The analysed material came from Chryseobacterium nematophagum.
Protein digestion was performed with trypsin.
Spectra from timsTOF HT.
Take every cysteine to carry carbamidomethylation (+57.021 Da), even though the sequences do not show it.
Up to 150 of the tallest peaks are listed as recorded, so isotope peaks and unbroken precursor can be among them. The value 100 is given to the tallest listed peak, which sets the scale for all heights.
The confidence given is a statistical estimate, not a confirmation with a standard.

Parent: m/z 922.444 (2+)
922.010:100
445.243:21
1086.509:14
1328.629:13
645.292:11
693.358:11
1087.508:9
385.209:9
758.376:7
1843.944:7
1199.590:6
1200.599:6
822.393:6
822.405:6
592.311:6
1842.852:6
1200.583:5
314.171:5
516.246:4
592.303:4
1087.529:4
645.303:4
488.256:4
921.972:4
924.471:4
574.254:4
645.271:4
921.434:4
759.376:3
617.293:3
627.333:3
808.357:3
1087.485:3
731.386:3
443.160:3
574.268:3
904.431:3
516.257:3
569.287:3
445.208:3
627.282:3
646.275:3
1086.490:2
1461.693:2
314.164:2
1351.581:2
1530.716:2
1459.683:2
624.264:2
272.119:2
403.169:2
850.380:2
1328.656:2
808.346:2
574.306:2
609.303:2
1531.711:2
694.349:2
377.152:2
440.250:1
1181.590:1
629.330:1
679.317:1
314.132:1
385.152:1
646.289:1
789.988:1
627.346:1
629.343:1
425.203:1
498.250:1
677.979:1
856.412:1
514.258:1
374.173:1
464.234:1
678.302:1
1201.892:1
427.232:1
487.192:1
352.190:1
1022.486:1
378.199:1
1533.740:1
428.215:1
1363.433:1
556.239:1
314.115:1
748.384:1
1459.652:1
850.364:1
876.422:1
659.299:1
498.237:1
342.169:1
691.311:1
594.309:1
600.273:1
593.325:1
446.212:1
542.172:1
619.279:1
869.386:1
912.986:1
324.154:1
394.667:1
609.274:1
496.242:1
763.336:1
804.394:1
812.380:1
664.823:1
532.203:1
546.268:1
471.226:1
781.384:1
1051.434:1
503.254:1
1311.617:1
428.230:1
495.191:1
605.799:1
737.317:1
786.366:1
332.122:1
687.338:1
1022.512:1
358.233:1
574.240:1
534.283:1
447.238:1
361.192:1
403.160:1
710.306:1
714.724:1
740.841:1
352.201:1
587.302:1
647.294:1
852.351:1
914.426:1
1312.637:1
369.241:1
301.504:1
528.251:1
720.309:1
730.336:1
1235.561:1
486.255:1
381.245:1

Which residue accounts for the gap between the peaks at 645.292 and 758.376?
Here the gap is 113.084, a match for leucine or isoleucine (L/I) with its residue mass of 113.084.

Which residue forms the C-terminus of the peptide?
Lysine, K.

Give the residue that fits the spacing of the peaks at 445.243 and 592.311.
The spacing of 147.068 matches phenylalanine (F), whose residue mass is 147.068.

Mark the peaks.
314.171: b3, 374.173: int. MEL, 385.209: b4, 427.232: y4-18, 428.215: y4-17, 445.243: y4, 488.256: a5, 498.237: b5-18, 516.246: b5, 574.306: y5-18, 592.311: y5, 617.293: a6, 627.282: b6-18, 645.292: b6, 664.823: y11^2+, 693.358: y6, 730.336: y12^2+, 758.376: b7, 759.376: b7 isotope, 804.394: y7-18, 822.405: y7, 1022.486: b9, 1086.509: y9, 1087.508: y9 isotope, 1181.590: y10-18, 1199.590: y10, 1200.599: y10 isotope, 1311.617: y11-17, 1328.629: y11, 1459.683: y12, 1530.716: y13, 1531.711: y13 isotope

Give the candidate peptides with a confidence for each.
ALEAMELYTETFPNSK - near certain, 99%

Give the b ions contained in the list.
b3, b4, b5, b6, b7 and b9.

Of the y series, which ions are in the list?
y4, y5, y6, y7, y9, y10, y11, y12 and y13.

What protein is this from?
VOC family protein (D1632_12800, A0A3M7L7A8), residues 138 to 153.

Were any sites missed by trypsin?
Missed cleavages: none.